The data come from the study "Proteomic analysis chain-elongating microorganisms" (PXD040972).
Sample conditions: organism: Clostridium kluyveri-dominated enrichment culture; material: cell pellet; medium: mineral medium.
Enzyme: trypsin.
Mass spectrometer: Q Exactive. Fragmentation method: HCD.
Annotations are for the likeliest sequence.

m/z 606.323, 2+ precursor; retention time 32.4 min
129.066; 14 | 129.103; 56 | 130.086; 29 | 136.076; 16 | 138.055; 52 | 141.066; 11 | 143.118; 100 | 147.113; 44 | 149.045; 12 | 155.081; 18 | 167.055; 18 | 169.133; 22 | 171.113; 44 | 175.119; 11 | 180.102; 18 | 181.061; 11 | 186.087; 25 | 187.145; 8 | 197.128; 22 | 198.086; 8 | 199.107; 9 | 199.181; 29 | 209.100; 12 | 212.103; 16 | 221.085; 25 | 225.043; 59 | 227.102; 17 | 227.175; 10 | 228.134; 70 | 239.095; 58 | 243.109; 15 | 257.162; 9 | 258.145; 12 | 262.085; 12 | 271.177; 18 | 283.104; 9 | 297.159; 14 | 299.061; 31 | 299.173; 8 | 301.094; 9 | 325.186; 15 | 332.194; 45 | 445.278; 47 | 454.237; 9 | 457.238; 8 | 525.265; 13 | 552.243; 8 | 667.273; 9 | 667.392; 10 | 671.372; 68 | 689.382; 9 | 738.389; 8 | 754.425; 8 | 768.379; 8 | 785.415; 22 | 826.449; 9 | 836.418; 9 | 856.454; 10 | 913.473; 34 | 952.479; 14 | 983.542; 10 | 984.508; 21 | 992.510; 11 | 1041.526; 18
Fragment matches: 147.113 [y1], 332.194 [y3], 445.278 [y4], 671.372 [y6], 785.415 [y7], 856.454 [y8], 913.473 [y9], 457.238 [y9^2+], 984.508 [y10], 1041.526 [y11], 171.113 [b2], 228.134 [b3], 299.173 [b4], 129.103 [y1-H2O], 130.086 [y1-NH3], 257.162 [y2-H2O], 258.145 [y2-NH3], 768.379 [y7-NH3], 143.118 [a2], 271.177 [a4], 129.066 [int. GA], 186.087 [int. AN], 199.107 [int. PE-CO], 212.103 [int. NP], 227.102 [int. PE], 243.109 [int. GAN], 525.265 [int. PEIGQ]
What it could be: {"GLGAGANPEIGQK": "99%"}
Mods: none
Theoretical neutral mass: 1210.6306 Da
Explained intensity: 56%
Bond coverage: 9 of 12